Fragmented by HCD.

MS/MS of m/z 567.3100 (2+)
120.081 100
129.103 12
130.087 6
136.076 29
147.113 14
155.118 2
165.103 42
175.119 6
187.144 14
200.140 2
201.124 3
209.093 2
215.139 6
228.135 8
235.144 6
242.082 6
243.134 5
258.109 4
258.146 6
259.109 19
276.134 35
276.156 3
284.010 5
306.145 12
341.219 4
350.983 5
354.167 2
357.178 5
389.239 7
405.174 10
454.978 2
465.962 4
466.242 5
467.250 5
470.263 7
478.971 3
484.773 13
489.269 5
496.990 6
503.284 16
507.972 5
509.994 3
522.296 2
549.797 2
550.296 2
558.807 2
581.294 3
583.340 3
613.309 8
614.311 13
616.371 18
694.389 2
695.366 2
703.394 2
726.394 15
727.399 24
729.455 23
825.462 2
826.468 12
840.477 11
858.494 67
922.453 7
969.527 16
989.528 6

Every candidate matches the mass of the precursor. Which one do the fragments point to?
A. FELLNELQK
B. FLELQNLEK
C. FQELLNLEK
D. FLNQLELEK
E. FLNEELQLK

Final answer: C, FQELLNLEK.

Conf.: very likely
Ions assigned: 120.081 imm F; 858.494 y7; 276.134 b2; 729.455 y6; 259.109 b2-NH3; 616.371 y5; 969.527 y8-NH3; 503.284 y4; 147.113 y1; 484.773 y8-H2O++; 614.311 b5-NH3; 129.103 y1-H2O; 405.174 b3; 228.135 internal LN; 389.239 y3; 470.263 internal ELLN; 130.087 y1-NH3; 215.139 internal EL-CO; 258.146 y2-H2O; 243.134 internal EL; 357.178 internal NLE; 341.219 internal LLN; 258.109 internal QE; 276.156 y2; 558.807 prec-NH3++; 200.140 internal LN-CO